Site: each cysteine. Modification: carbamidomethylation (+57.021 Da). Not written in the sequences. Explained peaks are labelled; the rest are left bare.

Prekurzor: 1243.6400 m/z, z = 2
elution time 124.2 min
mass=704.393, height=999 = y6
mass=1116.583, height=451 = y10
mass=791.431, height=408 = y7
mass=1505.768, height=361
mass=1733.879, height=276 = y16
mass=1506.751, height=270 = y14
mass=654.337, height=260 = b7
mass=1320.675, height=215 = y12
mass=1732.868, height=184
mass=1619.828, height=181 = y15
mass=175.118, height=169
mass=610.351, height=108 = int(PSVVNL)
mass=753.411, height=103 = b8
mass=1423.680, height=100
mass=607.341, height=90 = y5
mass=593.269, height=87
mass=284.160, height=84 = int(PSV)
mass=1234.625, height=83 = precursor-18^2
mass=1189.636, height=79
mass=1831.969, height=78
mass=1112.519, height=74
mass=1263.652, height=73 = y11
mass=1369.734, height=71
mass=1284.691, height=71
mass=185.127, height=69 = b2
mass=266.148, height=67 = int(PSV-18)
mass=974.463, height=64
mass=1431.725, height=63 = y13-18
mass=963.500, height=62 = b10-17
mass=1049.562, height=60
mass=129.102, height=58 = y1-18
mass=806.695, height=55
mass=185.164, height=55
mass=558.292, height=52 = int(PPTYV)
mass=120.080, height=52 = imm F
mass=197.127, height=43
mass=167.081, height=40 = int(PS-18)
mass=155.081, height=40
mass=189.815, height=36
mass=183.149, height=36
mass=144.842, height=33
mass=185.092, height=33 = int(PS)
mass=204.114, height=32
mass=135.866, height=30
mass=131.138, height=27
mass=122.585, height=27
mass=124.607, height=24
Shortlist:
1. LAADPSVVNLGQ[Deamidated]GFPDISPPTYVK - 0.70
2. LAADPSVVNLGQGFPDISPPTYVK at M+1 - 0.15
Deamidation and a 13C precursor both add about 1 Da.
From protein: Kynurenine--oxoglutarate transaminase 3 (KYAT3, Q6YP21)
Species: Homo sapiens
Neutral mass: 2485.265 Da

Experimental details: Derived from Homo sapiens. Sample details: run type: fraction series; strain: HEK293; material: cells; dose: 1 mg peptide; fraction: 01. Protease used: trypsin. The method of fragmentation was HCD.